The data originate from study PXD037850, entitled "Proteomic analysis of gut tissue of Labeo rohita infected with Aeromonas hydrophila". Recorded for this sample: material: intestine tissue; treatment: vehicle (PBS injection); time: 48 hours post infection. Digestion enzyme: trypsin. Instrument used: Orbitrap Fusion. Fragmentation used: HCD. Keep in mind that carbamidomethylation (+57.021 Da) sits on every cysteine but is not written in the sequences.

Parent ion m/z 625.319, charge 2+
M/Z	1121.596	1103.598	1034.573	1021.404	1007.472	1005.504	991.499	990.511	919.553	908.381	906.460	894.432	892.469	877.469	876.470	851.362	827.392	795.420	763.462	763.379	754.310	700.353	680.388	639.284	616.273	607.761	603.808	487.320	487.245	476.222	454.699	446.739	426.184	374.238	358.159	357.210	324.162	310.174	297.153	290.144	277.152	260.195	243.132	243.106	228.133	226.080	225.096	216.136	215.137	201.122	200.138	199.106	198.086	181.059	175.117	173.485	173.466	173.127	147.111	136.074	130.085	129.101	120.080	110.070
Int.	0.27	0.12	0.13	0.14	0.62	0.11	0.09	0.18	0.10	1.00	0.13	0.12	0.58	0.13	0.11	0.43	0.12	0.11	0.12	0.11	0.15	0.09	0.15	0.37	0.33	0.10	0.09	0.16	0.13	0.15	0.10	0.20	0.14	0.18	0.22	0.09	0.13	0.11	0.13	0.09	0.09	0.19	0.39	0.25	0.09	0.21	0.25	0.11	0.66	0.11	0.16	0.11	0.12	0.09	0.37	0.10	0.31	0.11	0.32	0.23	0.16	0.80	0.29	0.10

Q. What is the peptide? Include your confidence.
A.
* LEDPDGTVLYK | very high, 99%

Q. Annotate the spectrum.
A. y1 147.111, y2 310.174, y6 680.388, y7 795.420, y8 892.469, y8++ 446.739, b2 243.132, b3 358.159, y1-H2O 129.101, y1-NH3 130.085, a2 215.137, immonium Y 136.074